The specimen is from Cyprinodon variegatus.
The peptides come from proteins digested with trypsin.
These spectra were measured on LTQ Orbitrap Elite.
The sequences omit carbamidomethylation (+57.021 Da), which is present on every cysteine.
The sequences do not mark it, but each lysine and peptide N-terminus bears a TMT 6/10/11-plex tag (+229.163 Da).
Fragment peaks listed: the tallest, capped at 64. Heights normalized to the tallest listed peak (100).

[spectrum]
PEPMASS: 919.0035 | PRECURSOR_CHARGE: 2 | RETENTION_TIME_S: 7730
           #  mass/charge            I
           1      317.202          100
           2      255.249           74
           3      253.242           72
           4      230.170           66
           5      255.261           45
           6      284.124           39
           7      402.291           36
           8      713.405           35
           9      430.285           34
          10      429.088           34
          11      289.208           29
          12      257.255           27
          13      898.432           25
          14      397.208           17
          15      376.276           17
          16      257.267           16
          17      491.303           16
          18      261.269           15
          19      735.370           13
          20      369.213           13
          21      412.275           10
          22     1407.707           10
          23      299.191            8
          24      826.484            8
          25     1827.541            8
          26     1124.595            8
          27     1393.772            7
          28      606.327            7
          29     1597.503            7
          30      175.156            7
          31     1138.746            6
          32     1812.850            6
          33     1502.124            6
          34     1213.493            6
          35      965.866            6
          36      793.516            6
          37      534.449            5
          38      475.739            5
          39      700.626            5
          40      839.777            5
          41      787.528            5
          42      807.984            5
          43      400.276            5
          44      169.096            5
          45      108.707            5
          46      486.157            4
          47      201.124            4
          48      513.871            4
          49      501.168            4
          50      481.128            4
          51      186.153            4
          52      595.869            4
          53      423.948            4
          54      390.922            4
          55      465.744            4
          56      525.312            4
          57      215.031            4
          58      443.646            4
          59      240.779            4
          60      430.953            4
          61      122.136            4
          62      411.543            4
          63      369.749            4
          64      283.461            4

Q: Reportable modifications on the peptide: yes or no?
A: None.

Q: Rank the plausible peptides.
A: SIPADIIYEDDK, very strong, 99%

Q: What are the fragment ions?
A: 230.170 [tag ion], 284.124 [int. PAD], 289.208 [a1], 317.202 [b1], 376.276 [y1], 397.208 [int. IPAD], 402.291 [a2], 412.275 [b2-H2O], 430.285 [b2], 491.303 [y2], 606.327 [y3], 713.405 [b5], 735.370 [y4], 826.484 [b6], 898.432 [y5], 1124.595 [y7], 1407.707 [y10]

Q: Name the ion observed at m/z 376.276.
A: Identity of m/z 376.276: y1 - the last residue (K), charge 1+.